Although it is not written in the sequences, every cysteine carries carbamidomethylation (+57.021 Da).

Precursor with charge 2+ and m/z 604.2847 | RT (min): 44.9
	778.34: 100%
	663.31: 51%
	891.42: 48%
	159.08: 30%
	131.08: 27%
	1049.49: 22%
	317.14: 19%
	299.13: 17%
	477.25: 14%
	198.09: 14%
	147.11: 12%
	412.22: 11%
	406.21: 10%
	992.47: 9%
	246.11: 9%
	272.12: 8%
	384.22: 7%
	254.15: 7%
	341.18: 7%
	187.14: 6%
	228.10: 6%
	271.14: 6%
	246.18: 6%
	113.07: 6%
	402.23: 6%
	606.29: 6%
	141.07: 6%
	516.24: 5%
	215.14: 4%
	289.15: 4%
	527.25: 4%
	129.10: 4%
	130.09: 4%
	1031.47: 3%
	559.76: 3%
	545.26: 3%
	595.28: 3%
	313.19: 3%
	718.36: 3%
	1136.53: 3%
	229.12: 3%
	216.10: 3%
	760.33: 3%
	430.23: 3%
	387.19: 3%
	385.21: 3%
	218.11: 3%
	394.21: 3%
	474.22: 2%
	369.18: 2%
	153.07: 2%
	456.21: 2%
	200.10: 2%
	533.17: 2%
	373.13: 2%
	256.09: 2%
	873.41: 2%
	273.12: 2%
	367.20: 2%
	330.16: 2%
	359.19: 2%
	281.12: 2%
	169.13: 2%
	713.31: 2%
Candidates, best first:
#1 ASGTLDGEACVK, high
Error: -0.2 ppm
Share of listed intensity explained: 86%
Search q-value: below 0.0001
Neutral mass: 1206.555 Da
Order taken from the database: none
Interpreted peaks:
147.11: y1 +K
246.18: y2 +V
406.21: y3 +C
477.25: y4 +A
606.29: y5 +E
663.31: y6 +G
778.34: y7 +D
891.42: y8 +L
992.47: y9 +T
1049.49: y10 +G
1136.53: y11 +S
159.08: b2 +AS
216.10: b3 +G
317.14: b4 +T
430.23: b5 +L
545.26: b6 +D
129.10: y1-H2O
130.09: y1-NH3
760.33: y7-H2O
873.41: y8-H2O
516.24: y10-H2O^2
559.76: y11-H2O^2
141.07: b2-H2O
198.09: b3-H2O
299.13: b4-H2O
412.22: b5-H2O
527.25: b6-H2O
713.31: b8-H2O
131.08: a2
289.15: a4
402.23: a5
595.28: parent-H2O^2
187.14: int(TL-CO)
215.14: int(TL)
228.10: int(SGT-H2O)
229.12: int(LD)
246.11: int(SGT)
330.16: int(TLD)
359.19: int(SGTL)
373.13: int(DGEA)
387.19: int(GTLD)

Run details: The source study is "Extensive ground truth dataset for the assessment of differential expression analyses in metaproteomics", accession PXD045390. The digest was prepared with trypsin. How were the spectra acquired? On Orbitrap Exploris 480, using HCD.